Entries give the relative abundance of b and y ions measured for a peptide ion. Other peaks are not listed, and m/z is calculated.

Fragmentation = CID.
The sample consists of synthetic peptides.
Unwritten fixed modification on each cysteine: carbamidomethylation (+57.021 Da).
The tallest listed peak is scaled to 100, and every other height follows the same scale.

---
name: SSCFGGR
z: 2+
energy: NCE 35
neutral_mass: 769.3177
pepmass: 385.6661
mz: [175.071,175.119,232.140,289.162,298.634,335.102,342.150,436.230,482.170,539.192,596.213,596.261,683.293]
I: [33,33,4,30,100,10,16,52,10,2,59,59,3]
ann: ["b2","y1","y2","y3","y5(2+)","b3","y6(2+)","y4","b4","b5","b6","y5","y6"]

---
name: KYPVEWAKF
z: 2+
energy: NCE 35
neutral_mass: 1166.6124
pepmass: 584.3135
mz: [166.086,244.647,276.152,292.166,294.181,365.218,389.218,402.208,437.727,438.734,488.287,501.774,520.266,551.298,617.329,680.340,779.409,803.409,874.446,876.461,1002.541,1039.525]
I: [1,1,1,20,5,3,1,1,1,8,4,6,18,9,6,5,2,5,32,100,8,28]
ann: ["y1","b4(2+)","y4(2+)","b2","y2","y3","b3","b6(2+)","b7(2+)","y7(2+)","b4","b8(2+)","y8(2+)","y4","b5","y5","y6","b6","b7","y7","b8","y8"]

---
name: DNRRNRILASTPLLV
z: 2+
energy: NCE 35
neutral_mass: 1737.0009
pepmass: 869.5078
mz: [344.254,386.178,441.307,463.257,542.279,542.355,598.834,598.872,649.358,656.322,676.922,700.424,754.426,754.973,810.968,811.994,812.423,813.508,925.507,926.592,1038.592,1082.693,1109.629,1196.661,1196.736,1352.837]
I: [1,1,1,1,4,4,3,3,1,2,6,1,3,16,12,100,100,5,1,1,1,6,1,2,2,2]
ann: ["y3","b3","y4","b7(2+)","b4","y5","b10(2+)","y11(2+)","b11(2+)","b5","y12(2+)","y7","b13(2+)","y13(2+)","b14(2+)","y14(2+)","b6","y8","b7","y9","b8","y10","b9","b10","y11","y12"]

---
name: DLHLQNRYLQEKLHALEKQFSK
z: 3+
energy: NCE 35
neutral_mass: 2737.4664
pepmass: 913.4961
mz: [304.164,319.187,361.185,366.177,381.213,383.708,439.236,440.250,479.261,509.272,544.298,577.309,600.840,607.320,637.367,641.339,664.888,705.860,729.409,766.409,769.907,793.438,826.449,849.981,877.464,879.493,894.979,950.531,987.039,1009.563,1040.527,1051.561,1066.584,1087.589,1115.608,1130.614,1153.611,1179.637,1187.156,1200.674,1253.172,1255.685,1281.670,1296.688,1312.227,1328.769,1410.712,1457.811,1538.807,1585.870,1651.891,1698.954,1788.950]
I: [2,1,1,17,7,1,3,1,5,8,10,5,6,4,18,10,18,21,2,14,35,4,56,10,18,32,100,49,30,7,9,56,7,60,30,11,15,24,24,23,35,8,14,17,3,7,13,3,5,1,4,1,1]
ann: ["b5(2+)","y5(2+)","b6(2+)","b3","y3","y6(2+)","b7(2+)","y7(2+)","b4","y4","y9(2+)","b9(2+)","y10(2+)","b5","y5","b10(2+)","y11(2+)","b11(2+)","y12(2+)","y6","b12(2+)","y13(2+)","b13(2+)","y14(2+)","b7","y7","b14(2+)","y8","b16(2+)","y16(2+)","b8","b17(2+)","y17(2+)","y9","b18(2+)","y18(2+)","b9","b19(2+)","y19(2+)","y10","b20(2+)","y20(2+)","b10","b21(2+)","y21(2+)","y11","b11","y12","b12","y13","b13","y14","b14"]

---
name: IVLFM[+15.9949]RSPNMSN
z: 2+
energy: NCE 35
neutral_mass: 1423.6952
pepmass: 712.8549
mz: [213.160,220.093,326.244,351.133,388.728,403.185,432.244,465.176,473.312,476.702,537.792,550.237,562.229,603.312,606.779,620.348,646.828,649.261,656.313,776.449,805.362,863.481,952.398,960.534,1074.576,1099.466,1205.617,1212.550,1292.649]
I: [5,6,10,9,1,1,1,4,10,2,23,19,69,55,69,15,83,32,21,29,19,100,33,2,25,39,32,26,3]
ann: ["b2","y2","b3","y3","b6(2+)","y7(2+)","b7(2+)","y4","b4","y8(2+)","b9(2+)","y9(2+)","y5","b10(2+)","y10(2+)","b5","b11(2+)","y6","y11(2+)","b6","y7","b7","y8","b8","b9","y9","b10","y10","b11"]

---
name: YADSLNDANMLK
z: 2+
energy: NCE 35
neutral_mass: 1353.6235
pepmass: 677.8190
mz: [235.108,260.197,346.176,350.135,391.237,403.197,437.167,459.739,503.255,505.280,550.251,560.769,576.317,596.287,664.294,691.344,779.321,805.387,850.358,918.471,964.401,1005.503,1095.441,1120.530,1191.567,1208.525]
I: [14,7,2,20,11,1,9,1,1,18,27,9,20,5,8,25,9,100,6,27,4,32,8,65,13,12]
ann: ["b2","y2","y6(2+)","b3","y3","y7(2+)","b4","y8(2+)","y9(2+)","y4","b5","y10(2+)","y5","y11(2+)","b6","y6","b7","y7","b8","y8","b9","y9","b10","y10","y11","b11"]

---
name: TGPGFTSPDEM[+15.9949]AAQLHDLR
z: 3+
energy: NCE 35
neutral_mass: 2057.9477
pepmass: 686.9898
mz: [256.129,270.648,288.203,313.151,327.190,391.219,403.230,460.219,462.257,535.774,540.289,561.267,600.296,648.299,653.373,706.335,749.851,781.432,800.375,828.870,852.469,860.378,873.909,886.383,902.420,923.506,950.947,979.457,989.421,1070.541,1136.456,1199.584,1207.494,1406.589,1519.673]
I: [1,2,23,3,1,1,3,13,1,3,4,6,4,2,22,26,45,4,100,3,1,1,32,30,15,1,6,2,1,1,1,1,1,1,1]
ann: ["b3","y4(2+)","y2","b4","y5(2+)","y6(2+)","y3","b5","y8(2+)","y9(2+)","y4","b6","y10(2+)","b7","y5","y12(2+)","y13(2+)","y6","y14(2+)","b16(2+)","y7","b9","y15(2+)","b17(2+)","y16(2+)","y8","y17(2+)","y18(2+)","b10","y9","b11","y10","b12","b14","b15"]

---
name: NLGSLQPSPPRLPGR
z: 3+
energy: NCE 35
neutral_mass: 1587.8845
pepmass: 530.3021
mz: [165.100,175.119,221.642,228.134,232.140,285.156,329.193,348.219,372.188,396.746,440.262,442.277,485.272,488.788,552.817,574.315,598.378,609.359,613.330,630.857,652.875,679.383,681.386,695.431,710.383,792.484,797.415,879.516,894.468,976.569]
I: [1,3,1,10,1,3,4,1,4,6,7,2,8,46,16,5,2,22,12,3,24,3,100,7,3,1,2,2,1,1]
ann: ["y3(2+)","y1","y4(2+)","b2","y2","b3","y3","y6(2+)","b4","y7(2+)","y8(2+)","y4","b5","y9(2+)","y10(2+)","b11(2+)","y5","y11(2+)","b6","b12(2+)","y12(2+)","b13(2+)","y13(2+)","y6","b7","y7","b8","y8","b9","y9"]

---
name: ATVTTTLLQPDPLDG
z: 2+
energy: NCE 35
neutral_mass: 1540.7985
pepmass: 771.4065
mz: [272.160,304.150,373.208,401.203,474.256,516.230,575.304,613.283,688.388,741.341,801.472,854.425,929.530,967.509,1026.583,1068.557,1141.610,1169.605,1238.663,1270.652,1351.747,1369.721]
I: [1,1,1,4,1,1,3,78,8,100,42,11,50,7,1,3,3,2,1,2,2,1]
ann: ["b3","y3","b4","y4","b5","y5","b6","y6","b7","y7","b8","y8","b9","y9","b10","y10","b11","y11","b12","y12","b13","y13"]

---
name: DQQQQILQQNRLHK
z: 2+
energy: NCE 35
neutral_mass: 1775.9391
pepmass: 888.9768
mz: [284.172,372.151,397.256,462.262,500.210,518.804,553.357,575.346,628.269,639.375,667.400,690.853,703.405,741.353,747.395,767.434,795.458,815.924,831.463,854.437,923.517,982.495,1036.601,1110.554,1149.685,1224.597,1277.744,1380.698,1405.802,1493.782,1533.861,1630.841]
I: [4,6,4,1,7,3,7,1,10,3,19,3,8,19,3,100,27,87,98,10,27,3,40,4,16,1,9,12,3,27,7,2]
ann: ["y2","b3","y3","y7(2+)","b4","y8(2+)","y4","y9(2+)","b5","y10(2+)","y5","b11(2+)","y11(2+)","b6","b12(2+)","y12(2+)","y6","b13(2+)","y13(2+)","b7","y7","b8","y8","b9","y9","b10","y10","b11","y11","b12","y12","b13"]

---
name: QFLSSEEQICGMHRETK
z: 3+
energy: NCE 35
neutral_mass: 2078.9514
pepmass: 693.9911
mz: [248.160,267.156,276.134,335.685,377.203,389.218,401.205,476.250,509.731,533.304,563.282,566.273,630.303,670.363,759.345,774.334,801.404,802.861,821.368,846.377,852.385,858.425,902.919,916.906,949.426,967.430,976.454,1018.456,1062.510,1131.540,1222.541,1259.598]
I: [6,1,11,1,2,7,1,3,20,4,4,14,30,10,28,2,4,60,11,100,4,7,66,11,2,26,6,2,1,1,1,1]
ann: ["y2","y4(2+)","b2","y5(2+)","y3","b3","y6(2+)","b4","y8(2+)","y4","b5","y9(2+)","y10(2+)","y5","y12(2+)","b13(2+)","y6","y13(2+)","b7","y14(2+)","b14(2+)","y7","y15(2+)","b15(2+)","b8","b16(2+)","y16(2+)","y8","b9","y9","b10","y10"]